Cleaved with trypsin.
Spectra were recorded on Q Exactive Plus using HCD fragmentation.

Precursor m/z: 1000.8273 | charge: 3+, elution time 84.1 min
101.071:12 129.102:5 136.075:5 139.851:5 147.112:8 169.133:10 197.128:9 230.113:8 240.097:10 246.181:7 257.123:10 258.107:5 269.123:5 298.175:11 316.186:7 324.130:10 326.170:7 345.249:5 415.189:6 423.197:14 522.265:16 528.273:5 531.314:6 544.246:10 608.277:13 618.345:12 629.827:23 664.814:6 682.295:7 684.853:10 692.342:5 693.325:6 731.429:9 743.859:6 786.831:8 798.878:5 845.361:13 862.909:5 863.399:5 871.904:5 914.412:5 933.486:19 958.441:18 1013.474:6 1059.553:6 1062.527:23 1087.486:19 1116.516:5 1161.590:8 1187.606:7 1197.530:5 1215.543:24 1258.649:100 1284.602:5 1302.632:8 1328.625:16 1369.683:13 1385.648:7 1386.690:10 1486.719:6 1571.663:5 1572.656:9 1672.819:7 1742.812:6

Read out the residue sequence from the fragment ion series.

The precursor ion (m/z 1000.8273, charge 3+) has a neutral mass of 2999.460 Da.

y ions, from the C-terminus, starting at water plus a proton (19.018):
y1 147.112: +128.094 = K
y2 246.181: +99.069 = V
y3 345.249: +99.068 = V
y? 531.314: +186.065 = tentatively W, or A + D, or E + G, order unknown
y? 618.345: +87.031 = S
y? 731.429: +113.084 = L/I
y? 933.486: +202.057 = tentatively D + S, order unknown
y? 1062.527: +129.041 = E
y? 1161.590: +99.063 = V
y? 1258.649: +97.059 = P
y? 1672.819: +414.170 = a gap, not read here
What remains between the final y ion and the whole peptide (MH+)? 1327.65 = a gap, not read here

b ladder (N-terminus first), start = proton (1.007):
b? 324.130: +323.123 = tentatively H + W, order unknown
b? 423.197: +99.067 = V
b? 522.265: +99.068 = V
b? 682.295: +160.030 = C(+57.02)
b? 845.361: +163.066 = Y
b? 958.441: +113.080 = L/I
b? 1087.486: +129.045 = E
b? 1215.543: +128.057 = Q
b? 1328.625: +113.082 = L/I
b? 1385.648: +57.023 = G
b? 1742.812: +357.164 = a gap, not read here

These steps get as far as <323.123>VVC(+57.02)YLEQLG<357.164>PVE<202.057>LS<186.065>VVK, leaving the gaps open. Mass does not tell L from I, so L stands for either.

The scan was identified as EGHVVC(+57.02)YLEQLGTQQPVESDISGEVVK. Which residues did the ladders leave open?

EGH weighs 323.123, for the gap of 323.123.
TQQ weighs 357.165, for the gap of 357.164.
SD weighs 202.059, for the gap of 202.057.
GE weighs 186.064, for the gap of 186.065.
Its calculated mass is 2999.455 Da, and the precursor gives 2999.460.

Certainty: strong
Explained peaks:
ion	m/z
y1	147.112
y2	246.181
y3	345.249
y5	531.314
y6	618.345
y7	731.429
y9	933.486
y10	1062.527
y11	1161.590
y12	1258.649
y12(2+)	629.827
y16	1672.819
b3	324.130
b4	423.197
b5	522.265
b6	682.295
b7	845.361
b8	958.441
b9	1087.486
b9(2+)	544.246
b10	1215.543
b10(2+)	608.277
b11	1328.625
b11(2+)	664.814
b12	1385.648
b12(2+)	693.325
b15	1742.812
b15(2+)	871.904
y1-H2O	129.102
y13-NH3	1369.683
y13-H2O(2+)	684.853
b10-H2O	1197.530
b14-H2O(2+)	798.878
b15-H2O(2+)	862.909
b15-NH3(2+)	863.399
int. PV-CO	169.133
int. PV	197.128
int. TQ	230.113
int. EQ-H2O	240.097
int. QQ	257.123
int. EQ	258.107
int. PVE	326.170
int. GTQQ	415.189
Q immonium	101.071
Y immonium	136.075